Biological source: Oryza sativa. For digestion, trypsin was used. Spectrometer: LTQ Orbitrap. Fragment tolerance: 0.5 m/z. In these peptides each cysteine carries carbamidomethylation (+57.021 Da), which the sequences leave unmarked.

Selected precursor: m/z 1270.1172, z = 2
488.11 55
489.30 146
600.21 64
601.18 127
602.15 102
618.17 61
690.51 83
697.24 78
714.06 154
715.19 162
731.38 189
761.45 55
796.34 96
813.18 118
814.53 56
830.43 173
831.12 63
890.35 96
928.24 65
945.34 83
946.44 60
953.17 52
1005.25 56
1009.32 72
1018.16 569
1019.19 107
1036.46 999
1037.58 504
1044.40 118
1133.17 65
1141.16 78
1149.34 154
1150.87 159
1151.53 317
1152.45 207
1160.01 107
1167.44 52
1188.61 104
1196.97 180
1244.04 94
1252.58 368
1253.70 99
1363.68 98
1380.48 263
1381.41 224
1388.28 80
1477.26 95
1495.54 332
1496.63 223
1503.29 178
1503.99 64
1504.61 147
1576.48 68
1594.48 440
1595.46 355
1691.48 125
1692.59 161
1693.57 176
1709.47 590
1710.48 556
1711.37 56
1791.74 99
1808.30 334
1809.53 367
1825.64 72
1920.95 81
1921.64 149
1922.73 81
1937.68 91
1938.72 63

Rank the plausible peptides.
{"NQFDLLVDVDNDDPSHLIAAAEK": "very strong, 99%"}

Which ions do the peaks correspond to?
y(5) 489.30, y(7) 715.19, y(10) 1036.46, y(11) 1151.53, y(13) 1380.48, y(14) 1495.54, y(15) 1594.48, y(16) 1709.47, y(18) 1921.64, y(19)²⁺ 1018.16, y(21)²⁺ 1149.34, b(5) 618.17, b(6) 731.38, b(7) 830.43, b(8) 945.34, b(9) 1044.40, b(12) 1388.28, b(13) 1503.29, b(17) 1937.68, b(22)²⁺ 1196.97, y(7)-H2O 697.24, y(15)-H2O 1576.48, y(16)-NH3 1692.59, y(17)-NH3 1791.74, b(4)-NH3 488.11, b(5)-H2O 600.21, b(5)-NH3 601.18, b(6)-NH3 714.06, b(7)-NH3 813.18, b(8)-NH3 928.24, b(8)+i 946.44, y(10)+i 1037.58, y(11)+i 1152.45, y(13)+i 1381.41, y(14)+i 1496.63, y(15)+i 1595.46, y(16)-NH3+i 1693.57, y(16)+i 1710.48, y(18)+i 1922.73, b(17)+i 1938.72

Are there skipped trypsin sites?
The peptide contains none.